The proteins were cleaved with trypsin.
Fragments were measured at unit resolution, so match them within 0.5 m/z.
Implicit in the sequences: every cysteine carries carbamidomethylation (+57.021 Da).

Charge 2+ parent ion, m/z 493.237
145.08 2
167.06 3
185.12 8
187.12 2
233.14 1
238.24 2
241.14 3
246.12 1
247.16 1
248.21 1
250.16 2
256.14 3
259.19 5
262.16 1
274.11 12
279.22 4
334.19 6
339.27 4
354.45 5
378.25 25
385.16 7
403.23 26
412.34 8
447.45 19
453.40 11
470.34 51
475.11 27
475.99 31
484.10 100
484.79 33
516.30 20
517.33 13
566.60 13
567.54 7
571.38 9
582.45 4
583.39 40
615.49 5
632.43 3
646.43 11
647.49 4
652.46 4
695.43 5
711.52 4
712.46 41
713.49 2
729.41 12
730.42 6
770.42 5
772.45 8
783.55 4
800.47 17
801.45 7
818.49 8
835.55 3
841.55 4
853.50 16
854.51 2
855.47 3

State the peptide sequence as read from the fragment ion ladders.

Precursor record: m/z 493.237 | charge 2+ | neutral mass 984.459 Da.

The y ions, taken from the C-terminus, build up from water plus a proton (19.018):
y2 247.16: +228.14 = a gap, perhaps D + L/I, or E + V, or M + P, or N + N
y3 334.19: +87.03 = S
y? 470.34: +136.15 = an unassigned stretch
y? 583.39: +113.05 = L/I
y? 712.46: +129.07 = E
y? 841.55: +129.09 = E
From the last y ion up to MH+: 143.92 = a gap, perhaps G + S

We read the b series from the N-terminus, starting from a proton (1.007):
b? 274.11: +273.10 = a gap, perhaps C(+57.02) + L/I, or S + W
b? 403.23: +129.12 = E
b? 516.30: +113.07 = L/I
b? 652.46: +136.16 = an unassigned stretch
b? 853.50: +201.04 = a gap, perhaps N + S
What is left from the last b ion to MH+ less water: 113.96 = N

From b 853.50, y 247.16 and the neutral mass: 114.19 = N

Together the steps give [143.92]EEL[136.16]SNN, with each open stretch written as its mass. Any L could be I.

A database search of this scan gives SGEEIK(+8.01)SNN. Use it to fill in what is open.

SG accounts for the 143.92 gap (calc. 144.053).
K(+8.01) accounts for the 136.16 gap (calc. 136.109).
Its calculated mass is 984.460 Da, and the precursor gives 984.459.

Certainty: 99%
Fragment matches:
mz,ion
484.10,precursor-H2O++
470.34,y4
712.46,y6
583.39,y5
403.23,b4
516.30,b5
853.50,b8
274.11,b3
412.34,y7-H2O++
385.16,b4-H2O
334.19,y3
695.43,y6-NH3
711.52,a7
841.55,y7
652.46,b6
835.55,b8-H2O
256.14,b3-H2O
854.51,b8 iso1
713.49,y6 iso1
247.16,y2